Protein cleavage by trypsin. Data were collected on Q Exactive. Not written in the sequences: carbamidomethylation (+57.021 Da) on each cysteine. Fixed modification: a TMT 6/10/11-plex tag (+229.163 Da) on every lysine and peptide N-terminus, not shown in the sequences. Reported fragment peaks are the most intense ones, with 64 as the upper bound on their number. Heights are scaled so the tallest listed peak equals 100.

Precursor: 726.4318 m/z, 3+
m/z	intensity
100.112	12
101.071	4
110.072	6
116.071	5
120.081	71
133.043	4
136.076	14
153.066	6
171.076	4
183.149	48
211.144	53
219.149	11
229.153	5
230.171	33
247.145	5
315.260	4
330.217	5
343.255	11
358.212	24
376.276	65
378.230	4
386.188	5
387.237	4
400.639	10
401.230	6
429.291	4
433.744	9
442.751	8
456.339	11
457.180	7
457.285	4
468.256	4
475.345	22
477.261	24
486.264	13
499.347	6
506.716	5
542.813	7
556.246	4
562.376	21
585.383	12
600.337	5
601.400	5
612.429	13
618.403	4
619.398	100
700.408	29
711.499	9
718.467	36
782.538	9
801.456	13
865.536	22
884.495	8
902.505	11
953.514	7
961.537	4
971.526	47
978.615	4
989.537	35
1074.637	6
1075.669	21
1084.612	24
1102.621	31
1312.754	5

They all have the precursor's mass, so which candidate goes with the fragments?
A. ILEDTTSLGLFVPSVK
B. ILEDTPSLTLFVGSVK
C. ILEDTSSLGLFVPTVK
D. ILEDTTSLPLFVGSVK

Choose D, ILEDTTSLPLFVGSVK.

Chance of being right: 99%
Peak identities:
Imm-F	120.08
int. LP-CO	183.15
int. LP	211.14
int. FV-CO	219.15
cleaved tag	230.17
int. FV	247.15
a1+	315.26
b1+	343.26
int. PLF	358.21
y1+	376.28
b2+	456.34
int. PLFV	457.29
y2+	475.35
y3+	562.38
b3+	585.38
y4+	619.40
b4+	700.41
y5+	718.47
b5+	801.46
y6+	865.54
b6-H2O+	884.50
b6+	902.51
a7+	961.54
b7-H2O+	971.53
y7+	978.62
b7+	989.54
y8+	1075.67
b8-H2O+	1084.61
b8+	1102.62
b10+	1312.75